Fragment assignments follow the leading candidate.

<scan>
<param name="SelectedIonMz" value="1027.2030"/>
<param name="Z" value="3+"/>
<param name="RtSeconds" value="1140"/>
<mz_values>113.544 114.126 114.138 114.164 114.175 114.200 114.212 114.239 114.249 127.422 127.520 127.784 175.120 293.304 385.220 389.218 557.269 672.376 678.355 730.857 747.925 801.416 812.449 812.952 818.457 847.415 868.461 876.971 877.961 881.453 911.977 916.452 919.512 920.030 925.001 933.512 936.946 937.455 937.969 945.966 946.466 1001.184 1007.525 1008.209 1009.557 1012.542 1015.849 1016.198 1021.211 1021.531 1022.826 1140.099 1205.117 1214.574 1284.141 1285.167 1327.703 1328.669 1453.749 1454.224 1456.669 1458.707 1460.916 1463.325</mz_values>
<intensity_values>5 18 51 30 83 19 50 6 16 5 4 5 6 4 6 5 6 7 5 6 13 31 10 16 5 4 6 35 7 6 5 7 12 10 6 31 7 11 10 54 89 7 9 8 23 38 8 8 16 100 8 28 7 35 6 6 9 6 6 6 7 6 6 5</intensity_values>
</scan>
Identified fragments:
ion	m/z
p-NH3+++	1021.531
y11	1214.574
b15++	876.971
b16++	933.512
y7	801.416
b20++	1140.099
b14++ M+1	812.952
p-H2O+++	1021.211
b13++	747.925
b14++	812.449
y8	916.452
y6	672.376
y23++	1284.141
y1	175.120
b16-NH3++	925.001
b15-NH3++	868.461
Suggested sequence: TVRRPQANLQTTKEEIPNSDELAAQNR 0.90
Molecular formula: C127H215N43O46; Precursor error: +2.1 ppm; Explained intensity: 33%; Cleavages seen: 9 of 26; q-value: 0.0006; Source protein: Protein translocase subunit SecA (secA, F0RFD6); Organism: Cellulophaga lytica

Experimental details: Species listed for the study: Cellulophaga lytica and Pseudosulfitobacter pseudonitzschiae. The proteins underwent trypsin digestion. Mass spectrometer: Orbitrap Exploris 480. Fragmentation method: HCD.